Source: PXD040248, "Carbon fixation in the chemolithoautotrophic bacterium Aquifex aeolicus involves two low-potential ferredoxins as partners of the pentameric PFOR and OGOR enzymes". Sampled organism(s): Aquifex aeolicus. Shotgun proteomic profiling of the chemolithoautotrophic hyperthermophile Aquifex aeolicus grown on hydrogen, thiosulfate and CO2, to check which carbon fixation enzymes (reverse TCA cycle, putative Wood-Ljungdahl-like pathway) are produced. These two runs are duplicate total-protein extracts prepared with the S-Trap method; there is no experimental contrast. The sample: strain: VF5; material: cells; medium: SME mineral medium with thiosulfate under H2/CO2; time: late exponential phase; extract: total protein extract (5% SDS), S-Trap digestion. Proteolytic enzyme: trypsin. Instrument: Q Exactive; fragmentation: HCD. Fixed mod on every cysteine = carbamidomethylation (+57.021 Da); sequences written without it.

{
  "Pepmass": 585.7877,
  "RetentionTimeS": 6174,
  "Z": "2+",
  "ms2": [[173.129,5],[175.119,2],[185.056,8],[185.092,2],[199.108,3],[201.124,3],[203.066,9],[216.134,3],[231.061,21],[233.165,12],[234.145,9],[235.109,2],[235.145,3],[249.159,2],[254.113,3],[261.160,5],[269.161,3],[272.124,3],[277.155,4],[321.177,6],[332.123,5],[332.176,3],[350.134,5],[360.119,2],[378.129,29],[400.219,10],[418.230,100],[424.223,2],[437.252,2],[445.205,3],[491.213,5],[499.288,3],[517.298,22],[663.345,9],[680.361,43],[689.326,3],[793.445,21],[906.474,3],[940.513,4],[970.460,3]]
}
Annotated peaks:
* 234.15 = y2 +SK
* 321.18 = y3 +S
* 418.23 = y4 +P
* 517.30 = y5 +V
* 680.36 = y6 +Y
* 793.45 = y7 +L
* 940.51 = y8 +F
* 231.06 = b2 +DD
* 378.13 = b3 +F
* 491.21 = b4 +L
* 216.13 = y2-H2O
* 400.22 = y4-H2O
* 499.29 = y5-H2O
* 360.12 = b3-H2O
* 203.07 = a2
* 350.13 = a3
* 185.09 = internal-PS
* 233.17 = internal-FL-CO
* 249.16 = internal-LY-CO
* 254.11 = internal-PSS-H2O
* 261.16 = internal-FL
* 272.12 = internal-PSS
* 277.16 = internal-LY
* 424.22 = internal-FLY
Proposed peptide: DDFLYVPSSK, probability 99%
Modified residues: none; Formula: C54H79N11O18; Calculated mass: 1169.5605 Da; Precursor mass error: +0.3 ppm; Explained intensity: 85%; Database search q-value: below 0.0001; Organism: Aquifex aeolicus; Observed mass: 1169.561 Da